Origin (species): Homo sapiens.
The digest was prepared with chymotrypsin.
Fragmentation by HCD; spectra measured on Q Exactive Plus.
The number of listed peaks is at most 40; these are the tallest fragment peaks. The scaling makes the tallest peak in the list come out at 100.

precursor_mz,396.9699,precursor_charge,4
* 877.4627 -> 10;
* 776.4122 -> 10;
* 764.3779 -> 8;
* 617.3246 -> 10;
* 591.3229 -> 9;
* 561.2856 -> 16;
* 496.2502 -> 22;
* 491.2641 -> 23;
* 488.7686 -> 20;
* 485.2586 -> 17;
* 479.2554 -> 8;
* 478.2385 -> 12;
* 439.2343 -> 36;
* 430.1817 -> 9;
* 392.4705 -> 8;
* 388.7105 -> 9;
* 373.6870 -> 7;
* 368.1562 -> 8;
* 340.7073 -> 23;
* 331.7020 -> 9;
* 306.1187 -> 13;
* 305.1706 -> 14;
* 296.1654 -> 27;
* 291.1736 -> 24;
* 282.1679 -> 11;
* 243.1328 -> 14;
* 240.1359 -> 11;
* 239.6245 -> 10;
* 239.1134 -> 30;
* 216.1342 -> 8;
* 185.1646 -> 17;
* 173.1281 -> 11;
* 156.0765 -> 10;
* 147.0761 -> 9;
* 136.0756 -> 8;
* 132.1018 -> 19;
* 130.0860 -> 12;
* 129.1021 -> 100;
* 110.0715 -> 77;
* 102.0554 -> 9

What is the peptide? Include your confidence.
HTEKLVTSKGDKEL, 99%

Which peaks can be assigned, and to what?
132.1018 [y1 +L], 561.2856 [y5], 776.4122 [y7 +SK], 388.7105 [y7++], 877.4627 [y8 +T], 439.2343 [y8++], 488.7686 [y9++ +V], 239.1134 [b2 +HT], 368.1562 [b3 +E], 496.2502 [b4 +K], 305.1706 [b5++ +L], 485.2586 [b13+++], 243.1328 [y2-H2O], 478.2385 [b4-H2O], 239.6245 [b4-H2O++], 591.3229 [b5-H2O], 296.1654 [b5-H2O++], 392.4705 [p-H2O++++], 216.1342 [int. SK], 102.0554 [Imm-E], 110.0715 [Imm-H]

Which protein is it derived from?
Fibrinogen alpha chain (FGA, P02671), residues 429 to 442.

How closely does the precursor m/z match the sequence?
The deviation from the calculated m/z of 396.9702 is -0.9 ppm.

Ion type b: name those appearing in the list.
b2, b3, b4, b5 and b13.